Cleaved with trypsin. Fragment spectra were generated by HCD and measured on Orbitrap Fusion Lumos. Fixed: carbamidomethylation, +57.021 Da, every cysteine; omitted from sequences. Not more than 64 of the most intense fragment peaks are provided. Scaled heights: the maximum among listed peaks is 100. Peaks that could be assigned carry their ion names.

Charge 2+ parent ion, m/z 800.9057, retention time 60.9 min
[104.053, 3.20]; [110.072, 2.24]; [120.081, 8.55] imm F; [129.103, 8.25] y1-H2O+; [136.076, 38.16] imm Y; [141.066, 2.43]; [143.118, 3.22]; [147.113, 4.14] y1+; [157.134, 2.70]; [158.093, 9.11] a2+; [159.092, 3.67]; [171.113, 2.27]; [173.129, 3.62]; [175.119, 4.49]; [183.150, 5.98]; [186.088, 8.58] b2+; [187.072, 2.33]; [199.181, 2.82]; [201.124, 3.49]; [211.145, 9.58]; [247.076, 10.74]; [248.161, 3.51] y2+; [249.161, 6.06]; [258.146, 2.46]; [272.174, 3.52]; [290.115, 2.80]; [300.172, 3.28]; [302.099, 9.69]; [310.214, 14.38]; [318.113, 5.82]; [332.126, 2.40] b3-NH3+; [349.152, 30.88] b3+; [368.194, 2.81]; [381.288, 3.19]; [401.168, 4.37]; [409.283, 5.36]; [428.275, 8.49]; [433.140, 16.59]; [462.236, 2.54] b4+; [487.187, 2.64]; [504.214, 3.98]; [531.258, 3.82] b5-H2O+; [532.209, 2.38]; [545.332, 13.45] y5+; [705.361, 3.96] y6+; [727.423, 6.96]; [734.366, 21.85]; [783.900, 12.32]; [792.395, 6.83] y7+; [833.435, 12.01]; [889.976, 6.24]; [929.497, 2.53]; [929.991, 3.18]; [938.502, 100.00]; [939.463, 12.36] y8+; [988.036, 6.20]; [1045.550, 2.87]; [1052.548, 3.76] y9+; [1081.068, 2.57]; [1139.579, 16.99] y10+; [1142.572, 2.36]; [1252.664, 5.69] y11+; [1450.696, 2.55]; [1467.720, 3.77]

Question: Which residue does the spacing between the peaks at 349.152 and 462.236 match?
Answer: Gap: 113.084 | Match: leucine or isoleucine (L/I) | Residue mass: 113.084

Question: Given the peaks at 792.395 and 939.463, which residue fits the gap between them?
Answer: Measured gap 147.068 versus residue mass 147.068: a match to phenylalanine (F).

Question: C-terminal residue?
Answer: K (lysine).

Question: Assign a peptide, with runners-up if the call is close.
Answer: NAYISIFSCPSITK
Conf.: confident, 99%

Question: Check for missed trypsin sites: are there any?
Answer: None were missed.